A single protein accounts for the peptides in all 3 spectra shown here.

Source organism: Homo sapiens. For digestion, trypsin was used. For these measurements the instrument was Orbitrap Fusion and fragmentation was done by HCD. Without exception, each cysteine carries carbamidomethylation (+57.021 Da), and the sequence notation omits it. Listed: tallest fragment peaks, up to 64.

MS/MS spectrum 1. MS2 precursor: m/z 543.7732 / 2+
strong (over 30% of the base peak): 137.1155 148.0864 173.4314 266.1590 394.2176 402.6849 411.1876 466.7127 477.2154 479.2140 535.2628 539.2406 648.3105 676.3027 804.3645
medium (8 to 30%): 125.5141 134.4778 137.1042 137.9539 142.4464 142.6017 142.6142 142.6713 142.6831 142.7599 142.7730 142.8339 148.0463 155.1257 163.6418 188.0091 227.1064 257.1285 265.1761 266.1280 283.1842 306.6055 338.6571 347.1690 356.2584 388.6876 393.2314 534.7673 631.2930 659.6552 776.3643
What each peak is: 155.1257 = y1 +K(+8.01), 283.1842 = y2 +Q, 411.1876 = b3 +R(+10.01)ED, 539.2406 = b4 +Q, 676.3027 = b5 +H, 338.6571 = b5^2, 804.3645 = b6 +Q, 402.6849 = b6^2, 466.7127 = b7^2 +Q, 137.1155 = y1-H2O, 265.1761 = y2-H2O, 266.1590 = y2-NH3, 393.2314 = y3-H2O, 394.2176 = y3-NH3, 648.3105 = a5, 776.3643 = a6, 534.7673 = precursor-H2O^2, 535.2628 = precursor-NH3^2
Leading candidate: R(+10.01)EDQHQQK(+8.01), probability 99%

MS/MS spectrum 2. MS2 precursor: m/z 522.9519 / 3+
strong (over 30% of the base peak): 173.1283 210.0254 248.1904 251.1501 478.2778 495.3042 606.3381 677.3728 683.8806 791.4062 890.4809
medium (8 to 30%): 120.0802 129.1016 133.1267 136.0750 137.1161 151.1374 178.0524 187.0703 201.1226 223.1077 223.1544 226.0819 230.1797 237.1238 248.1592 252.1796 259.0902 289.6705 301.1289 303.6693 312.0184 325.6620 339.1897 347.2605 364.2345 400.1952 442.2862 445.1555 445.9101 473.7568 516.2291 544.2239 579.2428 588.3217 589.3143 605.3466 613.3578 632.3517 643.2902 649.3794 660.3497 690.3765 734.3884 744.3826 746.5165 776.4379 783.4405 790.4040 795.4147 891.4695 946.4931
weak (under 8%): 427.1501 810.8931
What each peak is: 151.1374 = y1 +K(+4.03), 248.1904 = y2 +P, 347.2605 = y3 +V, 605.3466 = y5 +EE, 734.3884 = y6 +E, 791.4062 = y7 +G, 890.4809 = y8 +V, 251.1501 = b2 +HL, 364.2345 = b3 +L, 478.2778 = b4 +N, 606.3381 = b5 +Q, 303.6693 = b5^2, 677.3728 = b6 +A, 339.1897 = b6^2, 776.4379 = b7 +V, 133.1267 = y1-H2O, 230.1797 = y2-H2O, 588.3217 = b5-H2O, 589.3143 = b5-NH3, 660.3497 = b6-NH3, 223.1544 = a2, 649.3794 = a6, 187.0703 = int. GE, 259.0902 = int. EE, 445.1555 = int. GEEE
Leading candidate: HLLNQAVGEEEVPK(+4.03), probability 99%

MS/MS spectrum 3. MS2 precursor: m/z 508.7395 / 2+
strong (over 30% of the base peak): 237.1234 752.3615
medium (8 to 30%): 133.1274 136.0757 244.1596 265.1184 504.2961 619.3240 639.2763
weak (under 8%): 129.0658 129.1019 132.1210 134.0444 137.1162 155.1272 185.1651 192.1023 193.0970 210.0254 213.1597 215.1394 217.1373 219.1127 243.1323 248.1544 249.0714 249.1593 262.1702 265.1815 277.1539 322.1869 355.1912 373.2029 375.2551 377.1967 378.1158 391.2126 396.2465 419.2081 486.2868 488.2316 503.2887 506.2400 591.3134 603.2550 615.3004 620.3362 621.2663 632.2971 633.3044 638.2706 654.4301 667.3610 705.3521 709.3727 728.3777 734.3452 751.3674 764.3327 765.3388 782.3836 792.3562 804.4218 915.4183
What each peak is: 134.0444 = y1 +D, 249.0714 = y2 +D, 378.1158 = y3 +E, 639.2763 = y5 +EK(+4.03), 752.3615 = y6 +I, 915.4183 = y7 +Y, 265.1184 = b2 +TY, 621.2663 = y5-H2O, 734.3452 = y6-H2O, 237.1234 = a2, 215.1394 = int. IE-CO, 243.1323 = int. IE, 244.1596 = int. EK(+4.03)-H2O, 249.1593 = int. YI-CO, 262.1702 = int. EK(+4.03), 277.1539 = int. YI, 373.2029 = int. EK(+4.03)E-H2O, 375.2551 = int. IEK(+4.03), 377.1967 = int. K(+4.03)ED, 391.2126 = int. EK(+4.03)E, 504.2961 = int. IEK(+4.03)E, 506.2400 = int. EK(+4.03)ED, 136.0757 = imm Y
Leading candidate: TYIEK(+4.03)EDD, probability 99%

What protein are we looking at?
Nuclear speckle splicing regulatory protein 1 (NSRP1, Q9H0G5).

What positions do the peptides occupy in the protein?
HLLNQAVGEEEVPK (186-199), REDQHQQK (316-323), TYIEKEDD (551-558).

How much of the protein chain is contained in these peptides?
5% of the protein: 30 of 558 residues.